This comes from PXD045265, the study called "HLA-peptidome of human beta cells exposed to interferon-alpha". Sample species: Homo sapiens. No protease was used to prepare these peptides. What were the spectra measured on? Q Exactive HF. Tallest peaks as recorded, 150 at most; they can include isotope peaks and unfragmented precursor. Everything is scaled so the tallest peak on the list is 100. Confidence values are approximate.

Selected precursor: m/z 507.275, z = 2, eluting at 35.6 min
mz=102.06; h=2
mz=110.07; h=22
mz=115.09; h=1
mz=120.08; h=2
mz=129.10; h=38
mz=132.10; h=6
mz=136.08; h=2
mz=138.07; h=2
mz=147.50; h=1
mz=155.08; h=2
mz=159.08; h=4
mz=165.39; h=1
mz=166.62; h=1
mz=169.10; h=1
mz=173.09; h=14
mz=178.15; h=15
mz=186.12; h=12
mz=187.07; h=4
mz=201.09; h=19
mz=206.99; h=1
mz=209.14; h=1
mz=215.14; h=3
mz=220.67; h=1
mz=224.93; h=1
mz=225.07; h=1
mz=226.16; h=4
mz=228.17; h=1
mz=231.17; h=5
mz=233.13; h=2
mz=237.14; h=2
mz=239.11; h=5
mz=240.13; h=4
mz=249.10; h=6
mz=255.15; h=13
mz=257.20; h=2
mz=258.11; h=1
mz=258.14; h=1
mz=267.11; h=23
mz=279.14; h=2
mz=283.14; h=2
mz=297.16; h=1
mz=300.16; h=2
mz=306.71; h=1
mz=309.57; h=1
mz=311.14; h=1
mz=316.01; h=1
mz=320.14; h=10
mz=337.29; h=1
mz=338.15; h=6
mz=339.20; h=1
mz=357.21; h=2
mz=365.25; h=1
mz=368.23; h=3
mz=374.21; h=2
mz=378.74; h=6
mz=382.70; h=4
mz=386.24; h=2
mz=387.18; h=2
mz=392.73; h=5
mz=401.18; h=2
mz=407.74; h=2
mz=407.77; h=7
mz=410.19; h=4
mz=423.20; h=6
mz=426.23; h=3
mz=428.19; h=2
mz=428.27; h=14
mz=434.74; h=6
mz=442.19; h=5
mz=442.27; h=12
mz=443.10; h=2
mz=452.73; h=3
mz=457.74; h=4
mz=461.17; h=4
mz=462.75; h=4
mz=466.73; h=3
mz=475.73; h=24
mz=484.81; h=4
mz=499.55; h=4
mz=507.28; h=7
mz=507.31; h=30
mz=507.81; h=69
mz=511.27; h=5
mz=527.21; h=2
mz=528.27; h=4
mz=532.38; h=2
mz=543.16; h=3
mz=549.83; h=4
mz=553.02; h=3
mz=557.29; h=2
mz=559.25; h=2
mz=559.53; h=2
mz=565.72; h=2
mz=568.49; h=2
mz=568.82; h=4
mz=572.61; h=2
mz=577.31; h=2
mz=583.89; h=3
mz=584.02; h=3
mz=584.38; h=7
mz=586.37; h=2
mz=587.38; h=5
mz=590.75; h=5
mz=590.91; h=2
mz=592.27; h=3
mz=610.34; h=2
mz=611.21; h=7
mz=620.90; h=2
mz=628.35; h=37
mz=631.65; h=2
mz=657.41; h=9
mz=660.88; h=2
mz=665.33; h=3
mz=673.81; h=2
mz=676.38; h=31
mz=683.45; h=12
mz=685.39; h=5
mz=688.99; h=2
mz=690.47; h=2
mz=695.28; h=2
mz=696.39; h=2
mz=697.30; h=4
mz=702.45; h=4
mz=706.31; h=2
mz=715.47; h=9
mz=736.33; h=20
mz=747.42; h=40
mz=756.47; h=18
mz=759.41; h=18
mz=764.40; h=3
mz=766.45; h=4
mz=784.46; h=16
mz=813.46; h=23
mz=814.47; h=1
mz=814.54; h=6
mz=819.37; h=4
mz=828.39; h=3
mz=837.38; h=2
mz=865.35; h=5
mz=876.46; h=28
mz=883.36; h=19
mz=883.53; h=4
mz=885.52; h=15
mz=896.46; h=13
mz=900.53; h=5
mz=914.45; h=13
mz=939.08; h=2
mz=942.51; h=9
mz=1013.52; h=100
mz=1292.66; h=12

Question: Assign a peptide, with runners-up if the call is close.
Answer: AEGKPYLHV, probability 99%

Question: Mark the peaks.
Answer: 628.35 = y5 | 813.46 = y7 | 110.07 = H immonium | 201.09 = b2 | 759.41 = b7 | 173.09 = a2 | 255.15 = y2 | 896.46 = b8 | 942.51 = y8 | 507.28 = prec^2 | 462.75 = y8-H2O^2 | 368.23 = y3 | 136.08 = Y immonium | 237.14 = y2-H2O | 102.06 = E immonium | 258.11 = b3 | 814.47 = y7 13C
Probable co-eluting peptide: AEVKEKVVL/2 at m/z 507.81, with 132.10 = y1 | 231.17 = y2 | 300.16 = b3 | 557.29 = b5 | 587.38 = y5 | 685.39 = b6 | 715.47 = y6 | 784.46 = b7 | 814.54 = y7 | 883.53 = b8